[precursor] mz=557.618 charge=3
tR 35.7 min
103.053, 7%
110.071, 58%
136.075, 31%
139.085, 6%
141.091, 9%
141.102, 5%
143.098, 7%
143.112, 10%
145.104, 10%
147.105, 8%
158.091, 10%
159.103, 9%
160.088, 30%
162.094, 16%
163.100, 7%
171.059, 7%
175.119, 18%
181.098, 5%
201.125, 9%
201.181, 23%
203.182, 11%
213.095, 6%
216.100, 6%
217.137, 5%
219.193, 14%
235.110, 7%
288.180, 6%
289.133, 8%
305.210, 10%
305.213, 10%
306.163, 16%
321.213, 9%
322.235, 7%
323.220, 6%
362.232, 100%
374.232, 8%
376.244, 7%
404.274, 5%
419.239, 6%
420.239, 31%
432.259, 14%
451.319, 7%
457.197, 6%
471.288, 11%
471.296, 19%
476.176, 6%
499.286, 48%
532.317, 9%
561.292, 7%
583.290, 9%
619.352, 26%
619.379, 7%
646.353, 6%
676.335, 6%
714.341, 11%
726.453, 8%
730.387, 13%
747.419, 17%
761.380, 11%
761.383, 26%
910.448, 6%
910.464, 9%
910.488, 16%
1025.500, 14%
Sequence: [iTRAQ8plex]-GHFDYQSLLMR (confidence 0.90)
Modifications: an iTRAQ 8-plex tag on the N-terminus | Monoisotopic mass: 1669.8553 Da | Explained intensity: 51% | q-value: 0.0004 | Protein match: Ubiquitin-conjugating enzyme E2 Z (Ube2z, Q3UE37) | Location: 308-318 | Residues the ladder does not order: none
Ion assignments: 110.071 = imm. H, 136.075 = imm. Y, 158.091 = y1-NH3, 175.119 = y1, 289.133 = y2-NH3, 305.210 = tag ion, 306.163 = y2, 362.232 = b1, 419.239 = y3, 471.296 = a2, 499.286 = b2, 532.317 = y4, 619.352 = y5, 646.353 = b3, 730.387 = y6-NH3, 747.419 = y6, 761.383 = b4, 910.488 = y7, 1025.500 = y8

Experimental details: The sample was prepared from Mus musculus. Sample conditions: material: cultured fibroblast cells; time: 24 h treatment; medium: DMEM with 10% fetal bovine serum; mixed in run: normal NIH-3T3 and Ras-transformed NIH-3T3 cells treated with vehicle (DMSO), geldanamycin, PU-H71 or pochoxime A. Enzyme: trypsin. Instrument | TripleTOF 5600.